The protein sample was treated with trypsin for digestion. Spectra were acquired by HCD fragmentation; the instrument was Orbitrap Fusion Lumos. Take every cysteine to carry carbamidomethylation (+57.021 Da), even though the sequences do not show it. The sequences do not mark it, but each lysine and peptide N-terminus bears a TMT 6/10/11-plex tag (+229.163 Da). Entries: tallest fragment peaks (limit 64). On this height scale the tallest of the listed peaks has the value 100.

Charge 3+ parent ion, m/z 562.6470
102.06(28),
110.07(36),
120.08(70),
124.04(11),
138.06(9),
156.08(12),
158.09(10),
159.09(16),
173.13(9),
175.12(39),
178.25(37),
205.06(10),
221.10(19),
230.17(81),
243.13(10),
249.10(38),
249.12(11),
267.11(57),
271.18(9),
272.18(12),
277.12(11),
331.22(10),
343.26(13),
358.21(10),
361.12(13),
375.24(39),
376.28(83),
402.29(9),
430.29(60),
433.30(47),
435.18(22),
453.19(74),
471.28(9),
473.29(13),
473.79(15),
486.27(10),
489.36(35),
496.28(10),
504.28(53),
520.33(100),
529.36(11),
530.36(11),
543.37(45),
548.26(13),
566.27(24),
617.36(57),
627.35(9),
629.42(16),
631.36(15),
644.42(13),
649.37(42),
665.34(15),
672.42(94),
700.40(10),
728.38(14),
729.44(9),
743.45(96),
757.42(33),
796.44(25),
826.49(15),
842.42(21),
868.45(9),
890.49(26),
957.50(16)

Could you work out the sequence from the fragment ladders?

The precursor sits at m/z 562.6470 with charge 3+, so the neutral mass is 1684.919 Da.

y ladder, starting at 19.018 for water plus a proton, read from the C-terminus:
y1 376.28: +357.26 = K(+229.16)
y2 433.30: +57.02 = G
y3 520.33: +87.03 = S
y4 649.37: +129.04 = E
y5 796.44: +147.07 = F
From the last y ion to the intact peptide (MH+): 889.49 = residues left unassigned

b-ion series, N-terminus onward, starting at 1.007 (a proton):
b1 331.22: +330.21 = T with the terminal +229.16
b2 430.29: +99.07 = V
b3 543.37: +113.08 = L/I
b4 672.42: +129.05 = E
b5 743.45: +71.03 = A
b6 890.49: +147.04 = M(+15.99)

TVIEAM[Oxidation]FESGK is the matched peptide, and its calculated mass is 1684.911 Da. Telling L from I takes more than these masses.

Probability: 0.99
Annotation:
* 520.33 = y3
* 743.45 = b5
* 672.42 = b4
* 376.28 = y1
* 230.17 = whole tag
* 120.08 = Imm-F
* 430.29 = b2
* 433.30 = y2
* 543.37 = b3
* 649.37 = y4
* 102.06 = Imm-E
* 890.49 = b6
* 796.44 = y5
* 631.36 = y4-H2O
* 826.49 = b6-CH4SO
* 644.42 = a4
* 277.12 = FE internal
* 249.12 = FE-CO internal
* 331.22 = b1
* 243.13 = IE internal
* 402.29 = a2